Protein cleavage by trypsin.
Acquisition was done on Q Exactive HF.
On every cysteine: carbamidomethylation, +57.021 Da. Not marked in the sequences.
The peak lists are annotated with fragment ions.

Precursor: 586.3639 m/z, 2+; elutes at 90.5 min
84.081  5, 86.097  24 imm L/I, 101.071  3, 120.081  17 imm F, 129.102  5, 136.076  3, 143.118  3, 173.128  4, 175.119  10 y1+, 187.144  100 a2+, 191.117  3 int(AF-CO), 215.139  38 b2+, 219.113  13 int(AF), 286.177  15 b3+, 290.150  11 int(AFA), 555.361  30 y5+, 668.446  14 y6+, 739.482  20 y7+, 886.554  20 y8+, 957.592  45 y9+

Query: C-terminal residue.
Arginine, i.e. R.

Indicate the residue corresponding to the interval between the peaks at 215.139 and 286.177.
For a gap of 71.038, the match is alanine (A), with residue mass 71.037.

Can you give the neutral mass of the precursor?
Mass (neutral) 1170.713 Da, computed as (m/z − 1.00728) × 2.

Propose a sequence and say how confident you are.
TIAFALPLVAR, very high